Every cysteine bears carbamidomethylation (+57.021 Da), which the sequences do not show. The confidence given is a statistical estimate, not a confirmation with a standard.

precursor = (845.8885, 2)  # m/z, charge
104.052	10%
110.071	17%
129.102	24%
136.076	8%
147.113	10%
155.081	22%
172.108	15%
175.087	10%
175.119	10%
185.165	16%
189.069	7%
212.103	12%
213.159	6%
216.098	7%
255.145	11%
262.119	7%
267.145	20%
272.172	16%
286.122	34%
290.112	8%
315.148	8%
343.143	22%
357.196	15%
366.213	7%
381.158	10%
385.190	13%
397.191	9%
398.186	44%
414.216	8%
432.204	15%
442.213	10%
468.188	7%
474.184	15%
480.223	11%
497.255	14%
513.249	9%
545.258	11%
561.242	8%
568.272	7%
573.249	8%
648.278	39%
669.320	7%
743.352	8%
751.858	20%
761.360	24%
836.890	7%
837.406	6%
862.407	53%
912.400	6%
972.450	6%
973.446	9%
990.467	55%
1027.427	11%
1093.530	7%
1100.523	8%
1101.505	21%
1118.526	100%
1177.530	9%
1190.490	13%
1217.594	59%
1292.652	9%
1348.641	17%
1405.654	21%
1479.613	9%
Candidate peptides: {"MGPGMVQQTISECPR": "almost certain"}
Elemental formula: C68H115N21O23S3
Theoretical neutral mass: 1689.7637 Da
Share of listed intensity explained: 65%
Neutral mass: 1689.762 Da
Order taken from the database: M1-G2
Interpreted peaks: 104.052 [imm(M)], 155.081 [int(GP)], 175.119 [y1], 189.069 [b2], 212.103 [int(GPG)], 255.145 [y2-NH3], 272.172 [y2], 286.122 [b3], 315.148 [a4], 343.143 [b4], 385.190 [int(PGMV)], 432.204 [y3], 474.184 [b5], 513.249 [int(PGMVQ)], 545.258 [a6], 561.242 [y4], 573.249 [b6], 648.278 [y5], 743.352 [y6-H2O], 751.858 [y13++], 761.360 [y6], 836.890 [prec-H2O++], 862.407 [y7], 912.400 [b9-H2O], 972.450 [y8-H2O], 973.446 [y8-NH3], 990.467 [y8], 1100.523 [y9-H2O], 1101.505 [y9-NH3], 1118.526 [y9], 1217.594 [y10], 1348.641 [y11], 1405.654 [y12]

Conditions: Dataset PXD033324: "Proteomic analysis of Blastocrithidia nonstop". Conditions of this sample: organism: Blastocrithidia nonstop; strain: p57; material: cells; extract: tryptic peptides (FASP). Digest: trypsin. These are HCD spectra acquired on LTQ Orbitrap Elite.